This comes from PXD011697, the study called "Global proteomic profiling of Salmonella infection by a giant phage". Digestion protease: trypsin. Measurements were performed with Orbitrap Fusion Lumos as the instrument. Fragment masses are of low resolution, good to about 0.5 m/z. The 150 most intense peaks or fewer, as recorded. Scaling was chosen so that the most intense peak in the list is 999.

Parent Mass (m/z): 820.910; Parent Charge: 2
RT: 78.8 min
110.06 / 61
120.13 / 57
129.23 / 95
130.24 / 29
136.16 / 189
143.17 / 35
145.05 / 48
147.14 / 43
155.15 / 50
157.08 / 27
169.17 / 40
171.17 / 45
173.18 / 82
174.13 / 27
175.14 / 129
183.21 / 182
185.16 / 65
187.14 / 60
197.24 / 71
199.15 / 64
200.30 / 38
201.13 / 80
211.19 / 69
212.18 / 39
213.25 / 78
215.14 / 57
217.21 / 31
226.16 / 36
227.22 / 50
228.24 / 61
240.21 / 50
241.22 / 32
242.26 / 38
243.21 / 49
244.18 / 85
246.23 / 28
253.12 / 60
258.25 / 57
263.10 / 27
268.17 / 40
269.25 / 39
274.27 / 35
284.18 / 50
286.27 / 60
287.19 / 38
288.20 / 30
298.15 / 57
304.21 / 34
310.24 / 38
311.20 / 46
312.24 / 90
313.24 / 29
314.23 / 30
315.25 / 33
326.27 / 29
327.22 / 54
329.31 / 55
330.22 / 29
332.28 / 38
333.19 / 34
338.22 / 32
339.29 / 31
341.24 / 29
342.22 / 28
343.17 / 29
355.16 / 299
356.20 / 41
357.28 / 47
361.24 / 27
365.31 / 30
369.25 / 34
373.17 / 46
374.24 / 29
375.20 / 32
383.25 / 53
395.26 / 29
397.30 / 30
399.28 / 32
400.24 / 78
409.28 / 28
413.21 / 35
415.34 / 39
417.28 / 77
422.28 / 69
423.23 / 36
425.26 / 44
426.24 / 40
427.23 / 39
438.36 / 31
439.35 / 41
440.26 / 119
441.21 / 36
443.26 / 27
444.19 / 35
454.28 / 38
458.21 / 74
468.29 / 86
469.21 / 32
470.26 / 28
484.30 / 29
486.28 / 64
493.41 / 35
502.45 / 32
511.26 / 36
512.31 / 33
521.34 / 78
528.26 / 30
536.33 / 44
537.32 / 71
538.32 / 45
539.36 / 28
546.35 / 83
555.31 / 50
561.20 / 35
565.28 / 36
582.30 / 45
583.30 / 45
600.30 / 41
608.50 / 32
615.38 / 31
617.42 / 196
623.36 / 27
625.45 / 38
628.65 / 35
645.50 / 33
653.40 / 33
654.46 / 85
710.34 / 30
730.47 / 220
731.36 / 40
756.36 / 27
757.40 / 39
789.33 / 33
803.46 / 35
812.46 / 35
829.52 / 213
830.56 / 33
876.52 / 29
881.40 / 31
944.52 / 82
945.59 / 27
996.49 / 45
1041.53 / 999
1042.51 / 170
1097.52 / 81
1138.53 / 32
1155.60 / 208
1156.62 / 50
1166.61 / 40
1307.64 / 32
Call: EAN[Deamidated]GLNPDVLAEIER (98%)
Mods: deamidation on N3 | Theoretical neutral mass: 1639.8053 Da | Share of listed intensity explained: 42% | Bonds covered: 12 of 14 | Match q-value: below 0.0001 | Measured neutral mass: 1639.805 Da | Order not fixed by the main ion series: E1-A2, N3-G4
Fragment assignments: [(173.18, "a2"), (175.14, "y1"), (183.21, "b2-H2O"), (201.13, "b2"), (298.15, "b3-H2O"), (304.21, "y2"), (355.16, "b4-H2O"), (373.17, "b4"), (399.28, "y3-H2O"), (400.24, "y3-NH3"), (417.28, "y3"), (458.21, "a5"), (468.29, "b5-H2O"), (486.28, "b5"), (546.35, "y4"), (582.30, "b6-H2O"), (617.42, "y5"), (654.46, "y12-H2O^2"), (730.47, "y6"), (731.36, "y6+i"), (829.52, "y7"), (830.56, "y7+i"), (944.52, "y8"), (945.59, "y8+i"), (1041.53, "y9"), (1042.51, "y9+i"), (1155.60, "y10"), (1156.62, "y10+i")]